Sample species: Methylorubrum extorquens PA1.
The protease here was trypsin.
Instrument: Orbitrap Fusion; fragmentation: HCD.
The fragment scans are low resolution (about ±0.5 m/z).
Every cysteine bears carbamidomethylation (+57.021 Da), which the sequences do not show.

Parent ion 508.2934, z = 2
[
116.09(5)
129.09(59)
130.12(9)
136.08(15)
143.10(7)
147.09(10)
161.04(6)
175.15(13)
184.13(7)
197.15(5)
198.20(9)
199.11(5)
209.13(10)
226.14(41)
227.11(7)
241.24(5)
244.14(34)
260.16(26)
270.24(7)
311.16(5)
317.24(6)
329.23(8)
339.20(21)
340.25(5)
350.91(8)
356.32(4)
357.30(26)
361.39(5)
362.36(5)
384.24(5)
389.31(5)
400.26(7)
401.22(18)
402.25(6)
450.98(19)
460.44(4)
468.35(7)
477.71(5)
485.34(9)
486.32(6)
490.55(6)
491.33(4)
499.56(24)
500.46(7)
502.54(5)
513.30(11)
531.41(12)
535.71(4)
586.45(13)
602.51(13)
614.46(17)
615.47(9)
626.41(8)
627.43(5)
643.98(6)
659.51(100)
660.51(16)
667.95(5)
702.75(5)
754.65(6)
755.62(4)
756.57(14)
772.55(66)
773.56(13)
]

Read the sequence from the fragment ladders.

Precursor at m/z 508.2934 and 2+, hence neutral mass 1014.572 Da.

For the y series, read from the C-terminus and start from water plus a proton (19.018):
y1 147.09: +128.07 = K/Q
y2 260.16: +113.07 = L/I
y3 389.31: +129.15 = E
y4 460.44: +71.13 = A
y5 531.41: +70.97 = A
y6 602.51: +71.10 = A
y7 659.51: +57.00 = G
y8 772.55: +113.04 = L/I
From the final y ion to the full peptide (MH+): 243.03 = tentatively D + K/Q, or E + N, or G + W, or R + S, order unknown

The b series goes from the N-terminus, and its starting value is a proton (1.007):
b2 244.14: +243.13 = tentatively D + K/Q, or E + N, or G + W, or R + S, order unknown
b3 357.30: +113.16 = L/I
b(n) 485.34: +128.04 = tentatively K/Q, or A + G, order unknown
b(n) 756.57: +271.23 = tentatively D + R, order unknown
The last b ion falls 241.00 short of MH+ minus water, which corresponds to tentatively K/Q + L/I, order unknown

Result: <243.13>LGAAAEL(K/Q), incomplete where a mass is shown. Leu and Ile weigh the same, so both are written L.

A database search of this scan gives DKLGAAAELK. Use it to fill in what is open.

Gap 243.13 -> DK (243.122)
Calculated mass 1014.571 Da; observed 1014.572 Da.

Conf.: 0.99
Fragment matches: 659.51 y7, 772.55 y8, 129.09 y1-H2O, 226.14 b2-H2O, 244.14 b2, 357.30 b3, 260.16 y2, 499.56 precursor-H2O^2, 339.20 b3-H2O, 450.98 y9^2, 660.51 y7 isotope, 756.57 b8, 602.51 y6, 773.56 y8 isotope, 531.41 y5, 513.30 y5-H2O, 147.09 y1, 485.34 b5, 329.23 a3, 468.35 b5-NH3, 754.65 y8-H2O, 389.31 y3, 460.44 y4